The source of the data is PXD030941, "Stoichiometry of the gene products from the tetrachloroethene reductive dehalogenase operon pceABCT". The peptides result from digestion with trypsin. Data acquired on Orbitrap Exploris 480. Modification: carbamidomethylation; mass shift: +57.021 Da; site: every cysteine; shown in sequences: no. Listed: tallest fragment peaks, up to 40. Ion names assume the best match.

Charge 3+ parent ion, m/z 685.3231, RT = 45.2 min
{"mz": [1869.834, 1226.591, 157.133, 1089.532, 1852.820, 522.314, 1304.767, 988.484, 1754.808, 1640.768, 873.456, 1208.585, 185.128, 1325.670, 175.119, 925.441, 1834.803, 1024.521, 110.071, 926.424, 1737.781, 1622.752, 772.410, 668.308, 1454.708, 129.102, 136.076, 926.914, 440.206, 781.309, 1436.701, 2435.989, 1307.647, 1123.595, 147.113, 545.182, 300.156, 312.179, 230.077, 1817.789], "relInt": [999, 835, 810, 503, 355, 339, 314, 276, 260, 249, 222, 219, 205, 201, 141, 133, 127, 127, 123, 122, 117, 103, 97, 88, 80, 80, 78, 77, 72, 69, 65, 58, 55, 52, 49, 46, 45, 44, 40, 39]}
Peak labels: 175.12 y1 +R | 312.18 y2 +H | 522.31 y4 +PI | 772.41 y6 +SY | 873.46 y7 +T | 988.48 y8 +D | 1089.53 y9 +T | 1226.59 y10 +H | 1325.67 y11 +V | 1454.71 y12 +E | 1640.77 y14 +GE | 1754.81 y15 +N | 1869.83 y16 +D | 185.13 b2 +AI | 300.16 b3 +D | 1208.59 y10-H2O | 1307.65 y11-H2O | 1436.70 y12-H2O | 1622.75 y14-H2O | 1737.78 y15-NH3 | 1852.82 y16-NH3 | 926.42 y16-H2O^2 | 926.91 y16-NH3^2 | 157.13 a2 | 230.08 int. DN | 110.07 immonium H | 136.08 immonium Y
Hits:
1) AIDNGEEVHTDTSYPIHR | 99%
PTMs: none; Formula: C87H132N26O32; Monoisotopic mass: 2052.9501 Da; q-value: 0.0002